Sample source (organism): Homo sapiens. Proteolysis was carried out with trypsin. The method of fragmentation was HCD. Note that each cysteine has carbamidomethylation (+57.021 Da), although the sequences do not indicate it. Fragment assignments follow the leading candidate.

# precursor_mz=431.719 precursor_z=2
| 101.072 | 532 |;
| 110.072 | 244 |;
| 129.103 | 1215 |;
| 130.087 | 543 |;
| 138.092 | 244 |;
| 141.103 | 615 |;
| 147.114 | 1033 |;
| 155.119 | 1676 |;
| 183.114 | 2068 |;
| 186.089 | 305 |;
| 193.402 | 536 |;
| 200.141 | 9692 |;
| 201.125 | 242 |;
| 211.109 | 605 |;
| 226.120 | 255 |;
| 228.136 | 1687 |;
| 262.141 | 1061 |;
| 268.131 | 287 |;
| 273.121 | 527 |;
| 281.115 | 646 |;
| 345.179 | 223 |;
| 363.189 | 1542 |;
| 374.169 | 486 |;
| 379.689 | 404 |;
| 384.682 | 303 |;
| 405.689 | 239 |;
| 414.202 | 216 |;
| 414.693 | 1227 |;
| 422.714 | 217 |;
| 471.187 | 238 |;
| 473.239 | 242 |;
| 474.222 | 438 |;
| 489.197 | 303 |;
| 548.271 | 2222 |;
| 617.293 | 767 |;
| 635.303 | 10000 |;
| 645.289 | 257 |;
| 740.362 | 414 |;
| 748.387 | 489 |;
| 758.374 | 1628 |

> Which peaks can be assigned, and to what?
147.11 -> y1; 262.14 -> y2; 363.19 -> y3; 548.27 -> y5; 635.30 -> y6; 748.39 -> y7; 228.14 -> b2; 129.10 -> y1-H2O; 130.09 -> y1-NH3; 345.18 -> y3-H2O; 473.24 -> y4-H2O; 474.22 -> y4-NH3; 617.29 -> y6-H2O; 211.11 -> b2-NH3; 200.14 -> a2; 422.71 -> p-H2O 2+; 183.11 -> LS-H2O internal; 186.09 -> GQ internal; 201.13 -> LS internal; 273.12 -> SGQ internal; 374.17 -> SGQT internal; 101.07 -> imm(Q)

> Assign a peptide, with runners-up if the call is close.
NLSGQTDK (near certain)

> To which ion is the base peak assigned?
What appears at m/z 635.303 is y6, namely the last 6 residues (SGQTDK), charge 1+.